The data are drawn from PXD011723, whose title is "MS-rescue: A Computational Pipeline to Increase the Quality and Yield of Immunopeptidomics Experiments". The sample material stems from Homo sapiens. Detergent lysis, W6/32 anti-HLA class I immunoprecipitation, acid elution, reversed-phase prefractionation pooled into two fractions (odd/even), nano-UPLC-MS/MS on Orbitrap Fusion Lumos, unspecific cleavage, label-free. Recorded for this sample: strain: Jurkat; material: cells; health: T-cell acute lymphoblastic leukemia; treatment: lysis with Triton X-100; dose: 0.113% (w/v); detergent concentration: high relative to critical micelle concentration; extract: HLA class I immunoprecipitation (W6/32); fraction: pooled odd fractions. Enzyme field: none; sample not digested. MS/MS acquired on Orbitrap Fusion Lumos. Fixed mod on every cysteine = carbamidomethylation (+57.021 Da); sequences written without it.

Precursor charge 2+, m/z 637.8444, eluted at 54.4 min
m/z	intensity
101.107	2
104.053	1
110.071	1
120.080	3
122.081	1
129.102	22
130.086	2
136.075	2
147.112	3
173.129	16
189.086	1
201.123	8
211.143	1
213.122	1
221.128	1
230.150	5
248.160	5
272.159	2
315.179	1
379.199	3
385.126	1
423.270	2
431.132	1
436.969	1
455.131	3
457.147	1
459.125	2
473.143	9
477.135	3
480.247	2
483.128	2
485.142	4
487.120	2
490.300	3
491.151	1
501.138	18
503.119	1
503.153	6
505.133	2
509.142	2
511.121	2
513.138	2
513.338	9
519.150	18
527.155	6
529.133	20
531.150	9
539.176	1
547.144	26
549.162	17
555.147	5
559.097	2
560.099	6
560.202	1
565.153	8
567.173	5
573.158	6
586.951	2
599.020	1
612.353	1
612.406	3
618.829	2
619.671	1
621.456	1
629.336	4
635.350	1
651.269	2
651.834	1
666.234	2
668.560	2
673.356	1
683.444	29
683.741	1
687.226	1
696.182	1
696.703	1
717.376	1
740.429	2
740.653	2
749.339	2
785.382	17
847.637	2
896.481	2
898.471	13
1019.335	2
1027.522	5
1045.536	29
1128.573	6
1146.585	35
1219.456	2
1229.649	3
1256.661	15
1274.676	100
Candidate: KTFLFSATMTK
Confidence: 99%
Not ruled out: n/a
Calculated mass: 1273.6740 Da
Mass error: +0.2 ppm
Explained intensity: 44%
Bond coverage: 8 of 10
From protein: Probable ATP-dependent RNA helicase DDX47 (DDX47, Q9H0S4)
Species: Homo sapiens
Neutral mass: 1273.674 Da
Order taken from the database: F5-A7
Interpreted peaks:
y(1) +K: 147.112
y(2) +T: 248.160
y(3) +M: 379.199
y(4) +T: 480.247
y(7) +FSA: 785.382
y(8) +L: 898.471
y(9) +F: 1045.536
y(10) +T: 1146.585
b(2) +KT: 230.150
b(4) +FL: 490.300
b(8): 896.481
b(9) +M: 1027.522
b(10) +T: 1128.573
y(1)-H2O: 129.102
y(1)-NH3: 130.086
b(2)-NH3: 213.122
a(1): 101.107
p-NH3^2: 629.336
p: 1274.676
imm. M: 104.053
imm. F: 120.080